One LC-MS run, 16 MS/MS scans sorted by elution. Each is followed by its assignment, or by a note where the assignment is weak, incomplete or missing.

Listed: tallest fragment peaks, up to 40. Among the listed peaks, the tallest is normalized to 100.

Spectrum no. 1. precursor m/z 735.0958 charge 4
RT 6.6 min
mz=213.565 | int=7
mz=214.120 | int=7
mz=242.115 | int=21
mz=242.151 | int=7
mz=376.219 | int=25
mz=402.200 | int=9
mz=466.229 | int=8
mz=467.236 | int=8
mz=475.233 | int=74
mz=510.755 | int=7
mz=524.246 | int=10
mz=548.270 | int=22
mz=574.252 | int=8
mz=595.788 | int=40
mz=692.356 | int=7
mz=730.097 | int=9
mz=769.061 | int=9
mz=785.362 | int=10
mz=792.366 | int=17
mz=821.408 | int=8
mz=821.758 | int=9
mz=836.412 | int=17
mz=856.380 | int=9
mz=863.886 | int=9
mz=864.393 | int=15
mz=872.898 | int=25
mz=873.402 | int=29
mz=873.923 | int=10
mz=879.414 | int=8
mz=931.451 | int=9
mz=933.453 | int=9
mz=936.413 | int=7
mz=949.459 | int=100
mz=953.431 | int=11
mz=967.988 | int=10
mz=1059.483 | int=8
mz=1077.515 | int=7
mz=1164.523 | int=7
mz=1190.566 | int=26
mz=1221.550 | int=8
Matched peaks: none made
Call: unassigned
Observed mass: 2936.354 Da

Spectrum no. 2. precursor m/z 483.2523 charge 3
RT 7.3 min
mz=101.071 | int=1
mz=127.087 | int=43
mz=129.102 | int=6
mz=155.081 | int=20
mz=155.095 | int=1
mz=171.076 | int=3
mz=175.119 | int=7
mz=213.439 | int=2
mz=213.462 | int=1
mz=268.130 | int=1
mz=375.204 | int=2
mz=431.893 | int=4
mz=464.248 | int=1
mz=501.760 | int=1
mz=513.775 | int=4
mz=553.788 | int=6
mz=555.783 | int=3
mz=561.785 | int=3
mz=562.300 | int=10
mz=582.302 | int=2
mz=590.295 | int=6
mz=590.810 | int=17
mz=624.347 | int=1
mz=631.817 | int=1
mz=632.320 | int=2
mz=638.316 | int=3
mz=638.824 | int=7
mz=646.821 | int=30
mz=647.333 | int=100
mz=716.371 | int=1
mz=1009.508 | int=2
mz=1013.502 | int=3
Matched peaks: a2 127.087 | b2 155.081 | int(P[+15.9949]G) 171.076 | y1 175.119 | b3 268.130 | y13^3 431.893 | y14^3 464.248 | y10^2 513.775 | y11-NH3^2 553.788 | y11^2 562.300 | y12-NH3^2 582.302 | y12^2 590.810 | y13-NH3^2 638.824 | y13^2 647.333 | y7 716.371 | y10-NH3 1009.508
Call: GPP[+15.9949]GPPGRP[+15.9949]GNSGIR (doubtful)
Observed mass: 1446.735 Da

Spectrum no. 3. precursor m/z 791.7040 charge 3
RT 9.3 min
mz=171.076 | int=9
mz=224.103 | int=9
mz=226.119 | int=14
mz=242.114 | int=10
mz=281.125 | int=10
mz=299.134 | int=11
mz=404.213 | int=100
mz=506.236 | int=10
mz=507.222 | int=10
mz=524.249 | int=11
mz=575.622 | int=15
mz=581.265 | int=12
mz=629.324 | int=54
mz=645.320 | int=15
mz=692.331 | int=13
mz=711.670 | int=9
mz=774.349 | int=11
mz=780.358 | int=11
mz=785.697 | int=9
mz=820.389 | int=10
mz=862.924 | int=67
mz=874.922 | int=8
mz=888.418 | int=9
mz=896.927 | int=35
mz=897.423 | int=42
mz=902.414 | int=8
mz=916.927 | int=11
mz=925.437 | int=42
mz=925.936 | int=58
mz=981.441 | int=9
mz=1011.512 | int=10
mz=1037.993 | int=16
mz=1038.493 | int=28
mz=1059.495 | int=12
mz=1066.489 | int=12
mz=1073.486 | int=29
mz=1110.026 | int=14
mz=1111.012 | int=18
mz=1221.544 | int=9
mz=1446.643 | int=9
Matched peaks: int(GP[+15.9949]) 171.076 | b3-H2O 224.103 | int(PQ) 226.119 | b3 242.114 | b4-H2O 281.125 | b4 299.134 | y4 404.213 | b6-H2O 506.236 | b6-NH3 507.222 | b6 524.249 | b7 581.265 | y7 629.324 | precursor-H2O^3 785.697 | y20-NH3^2 888.418 | y20^2 896.927 | y20^2 13C 897.423 | y10 902.414 | y21-NH3^2 916.927 | y21^2 925.437 | y21^2 13C 925.936 | y23^2 1037.993 | y23^2 13C 1038.493 | y24^2 1066.489 | y12 1073.486 | y25^2 1110.026
Call: GPSGPQGP[+15.9949]GGPP[+15.9949]GPKGNSGEPGAP[+15.9949]GSK (doubtful); alternatively GPSGPQGPGGPP[+15.9949]GP[+15.9949]KGNSGEPGAP[+15.9949]GSK (doubtful)
The fragments leave the site open.
Observed mass: 2372.090 Da

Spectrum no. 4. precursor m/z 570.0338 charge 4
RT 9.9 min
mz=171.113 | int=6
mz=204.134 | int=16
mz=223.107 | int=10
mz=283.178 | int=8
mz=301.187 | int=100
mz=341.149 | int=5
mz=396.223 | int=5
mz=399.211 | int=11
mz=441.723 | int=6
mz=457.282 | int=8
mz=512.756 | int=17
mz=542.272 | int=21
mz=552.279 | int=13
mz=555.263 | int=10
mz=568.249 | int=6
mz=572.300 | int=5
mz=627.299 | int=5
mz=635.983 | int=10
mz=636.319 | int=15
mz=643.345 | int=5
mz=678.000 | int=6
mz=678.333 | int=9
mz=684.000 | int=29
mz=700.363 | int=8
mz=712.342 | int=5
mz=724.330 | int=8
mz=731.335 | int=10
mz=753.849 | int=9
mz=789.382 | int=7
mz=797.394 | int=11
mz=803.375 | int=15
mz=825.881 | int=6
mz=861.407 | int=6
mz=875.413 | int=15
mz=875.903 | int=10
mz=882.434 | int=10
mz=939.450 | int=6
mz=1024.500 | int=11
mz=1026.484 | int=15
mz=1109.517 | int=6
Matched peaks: int(GL) 171.113 | y2 204.134 | y3-H2O 283.178 | y3 301.187 | int(P[+15.9949]GPK) 396.223 | y9^2 399.211 | y5 457.282 | y12^2 512.756 | y6 572.300 | b14^2 627.299 | y21^3 635.983 | y21^3 13C 636.319 | y7 643.345 | y23^3 684.000 | y8 700.363 | b16^2 712.342 | b18^2 789.382 | b11 939.450 | y12 1024.500
Call: GGLGSP[+15.9949]GPKGDKGEP[+15.9949]GGPGADGVPGK (doubtful)
Observed mass: 2276.106 Da

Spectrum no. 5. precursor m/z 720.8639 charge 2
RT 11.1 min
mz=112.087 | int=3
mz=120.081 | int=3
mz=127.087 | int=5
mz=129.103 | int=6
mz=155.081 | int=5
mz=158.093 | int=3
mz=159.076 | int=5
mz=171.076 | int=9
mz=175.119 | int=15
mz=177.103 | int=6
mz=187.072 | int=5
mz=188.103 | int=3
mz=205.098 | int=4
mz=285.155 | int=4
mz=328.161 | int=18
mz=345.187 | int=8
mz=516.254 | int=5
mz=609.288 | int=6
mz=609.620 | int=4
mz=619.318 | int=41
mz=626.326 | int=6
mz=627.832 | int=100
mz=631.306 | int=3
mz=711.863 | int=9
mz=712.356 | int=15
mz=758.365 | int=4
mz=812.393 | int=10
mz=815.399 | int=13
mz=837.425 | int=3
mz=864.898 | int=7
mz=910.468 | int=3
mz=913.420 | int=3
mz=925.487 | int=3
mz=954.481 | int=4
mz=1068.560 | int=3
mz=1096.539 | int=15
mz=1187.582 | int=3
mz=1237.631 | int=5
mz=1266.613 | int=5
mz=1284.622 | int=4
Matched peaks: immonium R-NH3 112.087 | y1-NH3 158.093 | a2 159.076 | int(P[+15.9949]G) 171.076 | y1 175.119 | b2 187.072 | int(IGN) 285.155 | y3-NH3 328.161 | y3 345.187 | y5 516.254 | y12-NH3^2 619.318 | b6 626.326 | y12^2 627.832 | precursor-H2O^2 711.863 | precursor-NH3^2 712.356 | b8 812.393 | y8 815.399 | b9 925.487 | y9-NH3 954.481 | b11 1096.539 | y12-NH3 1237.631 | b13 1266.613
Call: GEP[+15.9949]GLRGEIGNP[+15.9949]GR (leaning)
Observed mass: 1439.713 Da

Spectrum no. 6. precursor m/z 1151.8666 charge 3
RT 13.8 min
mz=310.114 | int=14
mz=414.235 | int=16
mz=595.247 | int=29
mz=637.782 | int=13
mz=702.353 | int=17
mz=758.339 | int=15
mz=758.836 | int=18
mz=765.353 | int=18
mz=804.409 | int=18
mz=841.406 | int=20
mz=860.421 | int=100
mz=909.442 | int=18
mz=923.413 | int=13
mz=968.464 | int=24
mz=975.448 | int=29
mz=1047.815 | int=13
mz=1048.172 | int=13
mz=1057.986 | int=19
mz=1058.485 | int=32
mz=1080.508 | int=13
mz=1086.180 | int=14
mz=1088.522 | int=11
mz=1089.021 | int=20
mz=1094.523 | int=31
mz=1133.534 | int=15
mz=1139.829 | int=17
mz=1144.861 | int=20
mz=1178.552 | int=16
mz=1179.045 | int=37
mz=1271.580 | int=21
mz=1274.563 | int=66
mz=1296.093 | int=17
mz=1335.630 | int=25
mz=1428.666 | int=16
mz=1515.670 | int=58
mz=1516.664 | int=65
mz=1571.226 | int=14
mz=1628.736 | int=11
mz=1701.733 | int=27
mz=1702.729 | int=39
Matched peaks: none made
Call: none found
Observed mass: 3452.578 Da

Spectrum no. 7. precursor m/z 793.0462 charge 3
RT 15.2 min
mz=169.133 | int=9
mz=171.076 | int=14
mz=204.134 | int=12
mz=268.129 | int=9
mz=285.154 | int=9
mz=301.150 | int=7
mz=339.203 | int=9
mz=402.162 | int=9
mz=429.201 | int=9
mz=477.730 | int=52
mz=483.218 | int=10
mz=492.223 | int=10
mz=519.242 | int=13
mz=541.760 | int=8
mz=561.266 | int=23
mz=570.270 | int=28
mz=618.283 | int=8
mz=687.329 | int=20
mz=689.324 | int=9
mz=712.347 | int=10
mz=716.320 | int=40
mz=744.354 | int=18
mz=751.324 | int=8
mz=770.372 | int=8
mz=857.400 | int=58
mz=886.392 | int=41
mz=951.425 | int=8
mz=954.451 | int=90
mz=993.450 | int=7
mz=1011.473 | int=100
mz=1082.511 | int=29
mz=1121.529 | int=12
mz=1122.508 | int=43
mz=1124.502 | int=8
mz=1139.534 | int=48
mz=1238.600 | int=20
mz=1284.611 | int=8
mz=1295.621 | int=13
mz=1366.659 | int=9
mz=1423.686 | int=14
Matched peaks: int(P[+15.9949]G) 171.076 | y2 204.134 | int(P[+15.9949]GP) 268.129 | int(GVQ) 285.154 | b5 402.162 | y9^2 429.201 | y10^2 477.730 | b11-H2O^2 483.218 | b11^2 492.223 | y5 519.242 | b12^2 541.760 | b13-H2O^2 561.266 | b13^2 570.270 | y7 687.329 | b16^2 712.347 | b8 716.320 | y8 744.354 | y9 857.400 | b10 886.392 | y10 954.451 | y11 1011.473 | b12 1082.511 | b13-H2O 1121.529 | b13-NH3 1122.508 | b13 1139.534 | b14 1238.600 | y14 1295.621 | b15 1366.659 | b16 1423.686
Call: GDTGAKGEP[+15.9949]GPVGVQGPP[+15.9949]GPAGEEGK (leaning)
Observed mass: 2376.117 Da

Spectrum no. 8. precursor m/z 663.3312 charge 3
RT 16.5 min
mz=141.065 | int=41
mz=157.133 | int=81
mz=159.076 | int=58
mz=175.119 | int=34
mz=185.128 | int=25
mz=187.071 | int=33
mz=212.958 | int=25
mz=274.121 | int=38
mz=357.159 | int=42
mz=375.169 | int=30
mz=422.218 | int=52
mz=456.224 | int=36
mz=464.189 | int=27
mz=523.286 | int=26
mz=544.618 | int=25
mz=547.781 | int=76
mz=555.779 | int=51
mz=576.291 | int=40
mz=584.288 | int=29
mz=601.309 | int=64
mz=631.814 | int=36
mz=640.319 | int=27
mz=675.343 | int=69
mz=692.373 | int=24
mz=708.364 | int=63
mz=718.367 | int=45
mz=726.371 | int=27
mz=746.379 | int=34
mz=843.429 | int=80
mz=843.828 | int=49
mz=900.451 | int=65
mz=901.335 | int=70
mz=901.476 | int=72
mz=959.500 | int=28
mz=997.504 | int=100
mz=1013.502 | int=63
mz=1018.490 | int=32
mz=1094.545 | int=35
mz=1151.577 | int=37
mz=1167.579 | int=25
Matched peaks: a2 159.076 | y1 175.119 | b2 187.071 | y8^2 422.218 | int(P[+15.9949]GPVGV) 523.286 | y11^2 547.781 | y12^2 576.291 | y19^3 601.309 | y13-NH3^2 631.814 | y13^2 640.319 | y6 675.343 | y15^2 718.367 | y7 746.379 | y8 843.429 | y9 900.451 | y10 997.504 | y12 1151.577
Call: GEP[+15.9949]GPVGVQGPPGPAGEEGKR (leaning)
Observed mass: 1986.972 Da

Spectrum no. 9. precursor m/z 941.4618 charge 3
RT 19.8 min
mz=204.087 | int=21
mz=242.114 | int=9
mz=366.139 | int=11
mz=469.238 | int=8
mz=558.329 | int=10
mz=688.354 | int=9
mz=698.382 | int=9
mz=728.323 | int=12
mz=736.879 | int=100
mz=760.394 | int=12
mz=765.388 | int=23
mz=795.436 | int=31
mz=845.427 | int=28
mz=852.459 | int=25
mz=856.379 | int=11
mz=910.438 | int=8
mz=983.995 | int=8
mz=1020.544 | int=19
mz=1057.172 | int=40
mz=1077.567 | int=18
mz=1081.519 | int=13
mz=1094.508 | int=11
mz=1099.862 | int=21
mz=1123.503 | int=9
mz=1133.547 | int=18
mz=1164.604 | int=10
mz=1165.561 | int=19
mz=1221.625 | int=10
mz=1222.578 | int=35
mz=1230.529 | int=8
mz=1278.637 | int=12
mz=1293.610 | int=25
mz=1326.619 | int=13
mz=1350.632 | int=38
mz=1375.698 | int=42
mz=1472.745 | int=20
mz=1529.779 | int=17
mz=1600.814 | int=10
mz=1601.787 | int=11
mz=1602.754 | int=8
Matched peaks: b3 242.114 | y16^2 688.354 | y7 698.382 | y17^2 736.879 | y18^2 765.388 | y8 795.436 | y9 852.459 | b10 856.379 | y23^2 983.995 | y11 1020.544 | y12 1077.567 | b13 1123.503 | y13 1164.604 | y14 1221.625 | b14 1222.578 | y15 1278.637 | b15 1293.610 | b16 1350.632 | y16 1375.698 | y17 1472.745 | y18 1529.779 | y19 1600.814
Call: GAP[+15.9949]GEKGEGGPP[+15.9949]GVAGPPGGSGPAGPP[+15.9949]GPQGVK (doubtful)
Observed mass: 2821.364 Da

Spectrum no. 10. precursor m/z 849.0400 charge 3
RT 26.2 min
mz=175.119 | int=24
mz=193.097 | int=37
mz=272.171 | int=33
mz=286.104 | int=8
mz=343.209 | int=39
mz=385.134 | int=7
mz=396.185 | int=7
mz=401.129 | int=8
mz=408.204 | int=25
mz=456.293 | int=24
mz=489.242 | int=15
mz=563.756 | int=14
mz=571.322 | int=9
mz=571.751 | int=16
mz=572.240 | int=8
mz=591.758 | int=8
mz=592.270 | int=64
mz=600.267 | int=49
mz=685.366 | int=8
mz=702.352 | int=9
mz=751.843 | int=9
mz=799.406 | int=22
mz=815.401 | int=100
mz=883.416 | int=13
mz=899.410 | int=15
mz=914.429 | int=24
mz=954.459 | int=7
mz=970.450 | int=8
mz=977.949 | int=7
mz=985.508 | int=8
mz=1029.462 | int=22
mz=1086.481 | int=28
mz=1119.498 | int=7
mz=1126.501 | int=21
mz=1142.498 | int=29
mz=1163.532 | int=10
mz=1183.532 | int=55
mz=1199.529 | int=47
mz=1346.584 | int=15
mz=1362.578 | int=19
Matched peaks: y1 175.119 | a2 193.097 | y2 272.171 | y3 343.209 | int(DPGD) 385.134 | y4 456.293 | y5 571.322 | y11^2 592.270 | y6 685.366 | y7 799.406 | y8 914.429 | y9 1029.462 | y10 1086.481 | b11 1119.498 | y11 1183.532 | b14 1362.578
Call: GYP[+15.9949]GLKGDEGEAGDPGDDNNDIAPR (tentative); alternatively GYPGLKGDEGEAGDP[+15.9949]GDDNNDIAPR (doubtful)
The fragments leave the site open.
Observed mass: 2544.098 Da

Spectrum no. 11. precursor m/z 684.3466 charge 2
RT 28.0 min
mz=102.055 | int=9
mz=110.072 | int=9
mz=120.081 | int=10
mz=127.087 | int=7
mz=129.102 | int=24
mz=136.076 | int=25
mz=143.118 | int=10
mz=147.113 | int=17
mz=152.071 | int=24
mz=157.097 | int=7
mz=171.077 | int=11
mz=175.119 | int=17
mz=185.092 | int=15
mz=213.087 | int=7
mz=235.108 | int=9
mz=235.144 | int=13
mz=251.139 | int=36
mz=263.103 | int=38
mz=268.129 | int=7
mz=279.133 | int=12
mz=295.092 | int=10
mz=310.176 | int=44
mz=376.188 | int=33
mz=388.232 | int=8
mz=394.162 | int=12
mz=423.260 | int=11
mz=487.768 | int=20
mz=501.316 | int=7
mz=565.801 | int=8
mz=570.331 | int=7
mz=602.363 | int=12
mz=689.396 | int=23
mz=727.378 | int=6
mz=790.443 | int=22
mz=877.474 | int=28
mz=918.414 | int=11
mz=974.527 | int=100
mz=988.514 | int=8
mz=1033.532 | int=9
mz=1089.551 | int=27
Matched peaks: none made
Call: none found
Observed mass: 1366.679 Da

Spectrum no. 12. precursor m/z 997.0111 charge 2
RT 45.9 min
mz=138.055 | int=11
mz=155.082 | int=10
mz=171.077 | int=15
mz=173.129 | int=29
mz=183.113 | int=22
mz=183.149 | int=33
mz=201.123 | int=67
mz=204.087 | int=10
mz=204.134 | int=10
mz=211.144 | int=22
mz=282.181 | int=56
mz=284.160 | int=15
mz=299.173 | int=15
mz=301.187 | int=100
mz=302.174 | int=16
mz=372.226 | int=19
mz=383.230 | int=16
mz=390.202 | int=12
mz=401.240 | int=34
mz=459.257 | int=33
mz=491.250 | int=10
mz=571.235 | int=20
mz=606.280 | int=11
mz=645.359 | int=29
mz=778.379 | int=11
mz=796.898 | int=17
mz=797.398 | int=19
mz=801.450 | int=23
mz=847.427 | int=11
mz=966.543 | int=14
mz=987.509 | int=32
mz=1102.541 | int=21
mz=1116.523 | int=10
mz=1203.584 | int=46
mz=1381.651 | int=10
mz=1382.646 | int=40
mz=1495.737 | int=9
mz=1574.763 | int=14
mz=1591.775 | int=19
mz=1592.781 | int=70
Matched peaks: none made
Call: unidentified
Observed mass: 1992.008 Da

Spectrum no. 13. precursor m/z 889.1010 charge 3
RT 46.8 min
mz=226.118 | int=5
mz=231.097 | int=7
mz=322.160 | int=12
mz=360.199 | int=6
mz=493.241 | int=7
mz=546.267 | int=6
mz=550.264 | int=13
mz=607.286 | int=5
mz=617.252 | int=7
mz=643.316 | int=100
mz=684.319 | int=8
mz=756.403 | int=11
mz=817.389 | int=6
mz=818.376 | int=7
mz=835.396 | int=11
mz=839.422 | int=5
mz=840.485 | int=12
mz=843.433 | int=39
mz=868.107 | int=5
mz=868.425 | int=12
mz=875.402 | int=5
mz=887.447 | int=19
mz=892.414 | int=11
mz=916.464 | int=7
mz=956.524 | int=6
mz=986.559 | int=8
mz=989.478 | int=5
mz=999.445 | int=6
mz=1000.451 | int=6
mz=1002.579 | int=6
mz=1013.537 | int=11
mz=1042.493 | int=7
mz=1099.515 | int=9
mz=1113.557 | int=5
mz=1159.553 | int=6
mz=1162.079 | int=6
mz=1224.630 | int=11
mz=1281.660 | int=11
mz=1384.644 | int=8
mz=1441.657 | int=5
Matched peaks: int(PQ) 226.118 | y6^2 322.160 | y3 360.199 | int(PP[+15.9949]GPQ) 493.241 | y5 546.267 | int(PP[+15.9949]GPQG) 550.264 | y6 643.316 | y7 756.403 | b9-H2O 817.389 | b9-NH3 818.376 | b9 835.396 | y8 843.433 | b10-NH3 875.402 | y18^2 887.447 | b10 892.414 | y9 956.524 | b11 989.478 | y10 1013.537 | y23^2 1113.557 | b13 1159.553 | y24^2 1162.079 | y12 1224.630 | y13 1281.660 | b15 1384.644 | b16 1441.657
Call: GDIGPP[+15.9949]GPQGPP[+15.9949]GPQGPNGLSIPGEQGR (tentative)
Observed mass: 2664.281 Da

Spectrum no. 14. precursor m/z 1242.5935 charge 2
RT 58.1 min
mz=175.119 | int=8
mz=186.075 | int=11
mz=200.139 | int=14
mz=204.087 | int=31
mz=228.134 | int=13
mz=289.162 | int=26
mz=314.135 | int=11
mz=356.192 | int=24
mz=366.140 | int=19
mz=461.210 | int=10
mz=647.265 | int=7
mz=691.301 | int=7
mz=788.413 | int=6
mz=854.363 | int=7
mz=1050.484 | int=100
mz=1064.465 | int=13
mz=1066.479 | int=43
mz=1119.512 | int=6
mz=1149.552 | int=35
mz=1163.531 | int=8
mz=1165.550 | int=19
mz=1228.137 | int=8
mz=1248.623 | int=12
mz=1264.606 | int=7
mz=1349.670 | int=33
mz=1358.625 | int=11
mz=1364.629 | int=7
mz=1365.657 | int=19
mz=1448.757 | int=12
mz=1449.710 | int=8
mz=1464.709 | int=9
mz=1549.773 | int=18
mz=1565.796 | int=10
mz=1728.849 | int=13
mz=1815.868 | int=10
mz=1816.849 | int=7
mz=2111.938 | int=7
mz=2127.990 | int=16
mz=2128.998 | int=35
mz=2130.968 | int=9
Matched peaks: y1 175.119 | a2 200.139 | b2 228.134 | y3 289.162 | int(PDT) 314.135 | b3 356.192 | y5 461.210 | y7 691.301 | y8 854.363 | y10 1066.479 | y11 1165.550 | y12 1264.606 | y13 1365.657 | y14 1464.709 | y15 1565.796 | y16 1728.849 | y17 1815.868 | y20 2128.998
Call: NLQPDTSYTVTVVP[+15.9949]VYTEGDGGR (tentative)
Observed mass: 2483.172 Da

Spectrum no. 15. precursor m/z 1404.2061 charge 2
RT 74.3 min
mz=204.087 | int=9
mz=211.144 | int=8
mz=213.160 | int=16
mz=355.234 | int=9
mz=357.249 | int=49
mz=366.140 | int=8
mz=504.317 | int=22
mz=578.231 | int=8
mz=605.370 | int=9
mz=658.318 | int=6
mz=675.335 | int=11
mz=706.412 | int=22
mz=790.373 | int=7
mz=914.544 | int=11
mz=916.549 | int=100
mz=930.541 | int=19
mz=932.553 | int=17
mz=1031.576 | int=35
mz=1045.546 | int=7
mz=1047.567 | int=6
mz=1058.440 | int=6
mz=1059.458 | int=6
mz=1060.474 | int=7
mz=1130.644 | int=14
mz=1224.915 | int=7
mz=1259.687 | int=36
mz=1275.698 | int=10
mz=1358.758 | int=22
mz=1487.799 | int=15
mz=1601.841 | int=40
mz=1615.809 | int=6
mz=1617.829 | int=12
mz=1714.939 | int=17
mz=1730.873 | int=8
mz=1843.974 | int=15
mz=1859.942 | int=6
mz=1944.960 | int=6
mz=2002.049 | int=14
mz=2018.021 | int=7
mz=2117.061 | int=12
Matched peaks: none made
Call: no peptide assigned
Observed mass: 2806.398 Da

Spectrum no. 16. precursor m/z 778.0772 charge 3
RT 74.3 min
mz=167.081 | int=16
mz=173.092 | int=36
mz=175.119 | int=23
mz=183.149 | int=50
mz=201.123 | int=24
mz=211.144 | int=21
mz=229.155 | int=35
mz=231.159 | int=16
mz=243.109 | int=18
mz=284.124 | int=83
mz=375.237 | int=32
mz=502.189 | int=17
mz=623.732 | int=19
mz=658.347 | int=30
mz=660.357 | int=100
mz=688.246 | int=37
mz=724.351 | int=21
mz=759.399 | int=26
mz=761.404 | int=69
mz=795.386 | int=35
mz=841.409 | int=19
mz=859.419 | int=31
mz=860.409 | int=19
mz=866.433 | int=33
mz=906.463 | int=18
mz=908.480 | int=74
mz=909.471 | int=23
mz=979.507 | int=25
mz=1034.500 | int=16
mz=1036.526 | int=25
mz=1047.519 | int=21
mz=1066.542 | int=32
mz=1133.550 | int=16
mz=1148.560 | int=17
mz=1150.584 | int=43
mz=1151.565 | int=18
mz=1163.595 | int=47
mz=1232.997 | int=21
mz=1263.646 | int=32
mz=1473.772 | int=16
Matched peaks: b2 173.092 | y1 175.119 | y3 375.237 | y6 658.347 | y7 759.399 | b9-H2O 841.409 | b9 859.419 | y8 906.463 | y10 1148.560
Call: TAADTTGLQPILNQFTPAN[+0.9840]ISR with an M+2 precursor (doubtful)
Observed mass: 2331.210 Da (M+2 peak)

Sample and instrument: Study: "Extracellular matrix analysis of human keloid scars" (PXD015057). The sample comes from Homo sapiens. Experimental condition: material: dermis (de-epithelialized skin); extract: 0.5 M sodium chloride (loosely bound ECM fraction). Proteins were proteolysed with trypsin. The measurements were made on Q Exactive.